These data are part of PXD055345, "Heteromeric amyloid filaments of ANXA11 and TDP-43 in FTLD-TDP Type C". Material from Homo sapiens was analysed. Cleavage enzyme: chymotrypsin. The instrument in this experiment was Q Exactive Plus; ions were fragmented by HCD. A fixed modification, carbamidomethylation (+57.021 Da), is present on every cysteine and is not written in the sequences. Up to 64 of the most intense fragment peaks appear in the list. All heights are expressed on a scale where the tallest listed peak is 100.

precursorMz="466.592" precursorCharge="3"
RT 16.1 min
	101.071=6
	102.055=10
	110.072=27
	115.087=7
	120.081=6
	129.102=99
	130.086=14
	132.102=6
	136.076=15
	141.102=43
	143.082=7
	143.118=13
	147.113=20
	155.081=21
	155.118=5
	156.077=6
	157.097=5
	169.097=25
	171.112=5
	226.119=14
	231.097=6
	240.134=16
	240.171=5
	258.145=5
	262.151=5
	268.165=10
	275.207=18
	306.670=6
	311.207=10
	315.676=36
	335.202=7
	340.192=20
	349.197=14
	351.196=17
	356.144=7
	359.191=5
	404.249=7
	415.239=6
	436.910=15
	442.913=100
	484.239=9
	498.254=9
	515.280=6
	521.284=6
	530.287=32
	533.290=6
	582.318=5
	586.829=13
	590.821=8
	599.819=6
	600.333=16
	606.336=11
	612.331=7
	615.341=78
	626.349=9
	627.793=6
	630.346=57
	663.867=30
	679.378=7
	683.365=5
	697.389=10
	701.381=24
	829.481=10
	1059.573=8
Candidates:
1. APGITEKAPEEKK: very high, 99%
Modified residues: none
Molecular formula: C61H104N16O21
Theoretical neutral mass: 1396.7562 Da
Bonds covered: 11 of 12
From protein: Perilipin-3 (PLIN3, O60664)
Measured neutral mass: 1396.754 Da
Residues the ladder does not order: T5-E6
Peak identities: imm(E) 102.055 | y(1)-18 129.102 | y(1)-17 130.086 | a(2) 141.102 | GI-28 internal 143.118 | y(1) 147.113 | PG internal 155.081 | b(2) 169.097 | GI internal 171.112 | b(3) 226.119 | TE internal 231.097 | y(4)-18^2 258.145 | PGI internal 268.165 | y(2) 275.207 | y(5)-18^2 306.670 | y(5)^2 315.676 | b(7)-18^2 340.192 | b(7)^2 349.197 | y(6)^2 351.196 | PEE internal 356.144 | TEK internal 359.191 | y(3) 404.249 | y(7)^2 415.239 | y(12)^3 442.913 | PEEK internal 484.239 | PGITE internal 498.254 | y(4)-18 515.280 | y(9)-18^2 521.284 | y(9)^2 530.287 | y(4) 533.290 | y(10)^2 586.829 | y(11)-18^2 606.336 | y(5)-18 612.331 | y(11)^2 615.341 | PGITEK internal 626.349 | y(5) 630.346 | y(12)^2 663.867 | b(7)-18 679.378 | b(7) 697.389 | y(6) 701.381 | y(7) 829.481 | y(9) 1059.573